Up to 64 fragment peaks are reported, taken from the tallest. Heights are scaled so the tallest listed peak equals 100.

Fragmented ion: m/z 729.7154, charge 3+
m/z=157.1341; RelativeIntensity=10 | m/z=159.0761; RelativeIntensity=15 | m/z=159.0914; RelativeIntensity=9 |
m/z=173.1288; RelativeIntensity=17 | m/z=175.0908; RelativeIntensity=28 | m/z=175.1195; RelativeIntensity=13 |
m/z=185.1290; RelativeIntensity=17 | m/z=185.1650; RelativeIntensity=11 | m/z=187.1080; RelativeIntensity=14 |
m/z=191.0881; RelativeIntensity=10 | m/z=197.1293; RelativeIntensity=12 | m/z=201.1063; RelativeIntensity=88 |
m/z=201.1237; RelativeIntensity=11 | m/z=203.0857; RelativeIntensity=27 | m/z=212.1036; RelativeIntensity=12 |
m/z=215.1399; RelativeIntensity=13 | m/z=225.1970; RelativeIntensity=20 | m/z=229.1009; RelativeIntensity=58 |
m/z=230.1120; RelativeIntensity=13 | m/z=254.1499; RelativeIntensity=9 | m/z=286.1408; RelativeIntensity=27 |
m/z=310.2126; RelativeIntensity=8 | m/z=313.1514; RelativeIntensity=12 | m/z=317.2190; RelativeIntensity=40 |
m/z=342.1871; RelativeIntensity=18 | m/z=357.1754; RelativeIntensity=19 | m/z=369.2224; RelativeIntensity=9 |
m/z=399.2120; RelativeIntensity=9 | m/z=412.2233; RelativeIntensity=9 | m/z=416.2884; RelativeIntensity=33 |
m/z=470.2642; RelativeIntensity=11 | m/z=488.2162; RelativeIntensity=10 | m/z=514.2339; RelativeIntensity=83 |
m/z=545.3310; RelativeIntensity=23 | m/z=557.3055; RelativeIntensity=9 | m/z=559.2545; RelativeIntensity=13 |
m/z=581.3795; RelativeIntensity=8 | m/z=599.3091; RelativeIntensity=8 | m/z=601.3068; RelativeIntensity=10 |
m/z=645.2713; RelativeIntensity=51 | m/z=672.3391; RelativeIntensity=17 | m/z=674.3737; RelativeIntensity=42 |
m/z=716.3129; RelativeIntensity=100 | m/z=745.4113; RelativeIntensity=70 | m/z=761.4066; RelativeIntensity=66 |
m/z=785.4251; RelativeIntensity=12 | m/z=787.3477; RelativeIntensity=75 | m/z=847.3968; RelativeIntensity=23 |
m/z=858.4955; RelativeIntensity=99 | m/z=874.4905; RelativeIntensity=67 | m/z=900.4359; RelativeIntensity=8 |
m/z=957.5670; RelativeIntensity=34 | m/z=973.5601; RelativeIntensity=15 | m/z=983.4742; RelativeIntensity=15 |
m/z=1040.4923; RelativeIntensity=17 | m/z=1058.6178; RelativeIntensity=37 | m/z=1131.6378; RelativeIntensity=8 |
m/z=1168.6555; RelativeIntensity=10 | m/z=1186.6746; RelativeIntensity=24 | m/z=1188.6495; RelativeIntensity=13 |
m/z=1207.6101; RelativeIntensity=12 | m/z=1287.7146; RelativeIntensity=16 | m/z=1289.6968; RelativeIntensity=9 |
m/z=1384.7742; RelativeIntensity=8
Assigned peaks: 317.2190 = y3+ | 416.2884 = y4+ | 545.3310 = y5+ | 674.3737 = y6+ | 745.4113 = y7+ | 858.4955 = y8+ | 957.5670 = y9+ | 1058.6178 = y10+ | 1186.6746 = y12+ | 1287.7146 = y13+ | 229.1009 = b2+ | 342.1871 = b3+ | 399.2120 = b4+ | 514.2339 = b5+ | 645.2713 = b6+ | 716.3129 = b7+ | 787.3477 = b8+ | 900.4359 = b9+ | 1168.6555 = y12-H2O+ | 983.4742 = b10-H2O+ | 1040.4923 = b11-H2O+ | 201.1063 = a2+ | 157.1341 = internal-AL-CO | 159.0761 = internal-TG | 173.1288 = internal-TV-CO | 175.0908 = internal-MA-CO | 185.1290 = internal-AL | 197.1293 = internal-LT-H2O | 201.1237 = internal-TV | 203.0857 = internal-MA | 212.1036 = internal-TGA-H2O | 215.1399 = internal-LT | 230.1120 = internal-TGA | 286.1408 = internal-LGD
Rank 1: (+26.02)-AMLGDMAALTGATVIAEEVGLK
Match confidence: 0.90
PTMs: an acetaldehyde adduct on the N-terminus
Precursor error: -3.8 ppm
Intensity explained: 71%
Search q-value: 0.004
Neutral mass: 2186.124 Da

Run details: Sample from Streptomyces rimosus subsp. rimosus. Conditions of this sample: material: cells. The proteins had been digested by trypsin. MS/MS acquired on Q Exactive HF. Fragment peaks have been charge-reduced to 1+ wherever their charge could be determined.